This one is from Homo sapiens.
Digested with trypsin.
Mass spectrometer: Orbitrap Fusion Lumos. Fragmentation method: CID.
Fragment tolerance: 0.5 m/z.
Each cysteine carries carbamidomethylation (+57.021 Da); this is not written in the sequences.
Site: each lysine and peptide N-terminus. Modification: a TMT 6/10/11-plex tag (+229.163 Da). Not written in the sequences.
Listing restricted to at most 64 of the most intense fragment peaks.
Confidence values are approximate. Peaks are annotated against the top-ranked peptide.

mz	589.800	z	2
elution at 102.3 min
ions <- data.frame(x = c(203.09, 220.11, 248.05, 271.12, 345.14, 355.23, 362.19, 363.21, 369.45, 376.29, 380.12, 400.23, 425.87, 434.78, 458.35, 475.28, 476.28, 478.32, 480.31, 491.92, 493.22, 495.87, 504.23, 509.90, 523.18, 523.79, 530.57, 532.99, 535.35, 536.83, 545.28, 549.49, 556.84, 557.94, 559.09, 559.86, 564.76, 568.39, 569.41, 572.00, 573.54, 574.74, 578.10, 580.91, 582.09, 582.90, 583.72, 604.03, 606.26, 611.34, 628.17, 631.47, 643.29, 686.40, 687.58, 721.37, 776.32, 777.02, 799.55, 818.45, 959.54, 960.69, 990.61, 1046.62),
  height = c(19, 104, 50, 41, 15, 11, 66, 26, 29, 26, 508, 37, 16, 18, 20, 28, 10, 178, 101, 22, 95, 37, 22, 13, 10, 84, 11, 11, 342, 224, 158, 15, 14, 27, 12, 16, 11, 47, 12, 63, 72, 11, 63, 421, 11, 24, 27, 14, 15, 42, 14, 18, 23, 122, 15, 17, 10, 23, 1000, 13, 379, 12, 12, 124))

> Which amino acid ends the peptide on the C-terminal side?
Asparagine [N].

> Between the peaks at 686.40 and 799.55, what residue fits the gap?
Measured gap 113.15 versus residue mass 113.08: a match to leucine or isoleucine (L/I).

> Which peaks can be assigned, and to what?
m/z 220.11: y2 +SN
m/z 380.12: y3 +C
m/z 493.22: y4 +I
m/z 458.35: b2 +DI
m/z 686.40: b4 +DL
m/z 799.55: b5 +I
m/z 959.54: b6 +C
m/z 1046.62: b7 +S
m/z 362.19: y3-H2O
m/z 475.28: y4-H2O
m/z 545.28: a3
m/z 580.91: p-H2O++
m/z 687.58: b4 isotope
m/z 960.69: b6 isotope

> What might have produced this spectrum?
1. DIDLICSN (prob. 99%)